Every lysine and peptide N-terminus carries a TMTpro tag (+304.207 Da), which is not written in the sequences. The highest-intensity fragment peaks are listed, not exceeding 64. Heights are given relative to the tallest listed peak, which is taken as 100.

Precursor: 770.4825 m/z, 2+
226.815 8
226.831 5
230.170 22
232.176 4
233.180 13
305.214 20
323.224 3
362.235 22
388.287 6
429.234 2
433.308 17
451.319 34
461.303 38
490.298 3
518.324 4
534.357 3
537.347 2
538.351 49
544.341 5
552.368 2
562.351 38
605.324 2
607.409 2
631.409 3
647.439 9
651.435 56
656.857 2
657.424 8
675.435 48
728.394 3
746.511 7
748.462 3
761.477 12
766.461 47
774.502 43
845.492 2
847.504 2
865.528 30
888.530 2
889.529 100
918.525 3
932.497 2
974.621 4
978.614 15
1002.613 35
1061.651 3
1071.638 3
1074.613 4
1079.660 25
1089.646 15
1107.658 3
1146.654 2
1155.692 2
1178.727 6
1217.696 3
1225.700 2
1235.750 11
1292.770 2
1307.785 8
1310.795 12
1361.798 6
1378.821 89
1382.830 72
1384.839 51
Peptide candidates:
- GVTLVDISK, high
Modified residues: only the fixed ones; Molecular formula: C57[13C]14H124N12[15N]4O20; Monoisotopic mass: 1538.9529 Da; Protein match: DNA gyrase subunit A (gyrA, Q6MRR7); Order taken from the database: none
Peak labels:
| m/z | ion |
|---|---|
| 451.319 | y1 |
| 538.351 | y2 |
| 651.435 | y3 |
| 766.461 | y4 |
| 865.528 | y5 |
| 978.614 | y6 |
| 1079.660 | y7 |
| 1178.727 | y8 |
| 362.235 | b1 |
| 461.303 | b2 |
| 562.351 | b3 |
| 675.435 | b4 |
| 774.502 | b5 |
| 889.529 | b6 |
| 1002.613 | b7 |
| 1089.646 | b8 |
| 1061.651 | y7-H2O |
| 544.341 | b3-H2O |
| 657.424 | b4-H2O |
| 1071.638 | b8-H2O |
| 433.308 | a2 |
| 534.357 | a3 |
| 647.439 | a4 |
| 746.511 | a5 |
| 974.621 | a7 |
| 761.477 | parent-H2O++ |
| 429.234 | internal TLVD |
| 305.214 | whole tag |

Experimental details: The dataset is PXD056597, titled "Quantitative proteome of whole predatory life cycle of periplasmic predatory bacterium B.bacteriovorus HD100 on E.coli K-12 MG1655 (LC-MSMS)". Organism: Bdellovibrio bacteriovorus HD100. Sample conditions: strain: HD100 and K-12 MG1655; material: cell pellet; genotype: wild type; medium: Ca/HEPES buffer. Protein digestion was performed with trypsin. Data acquired on Orbitrap Fusion Lumos.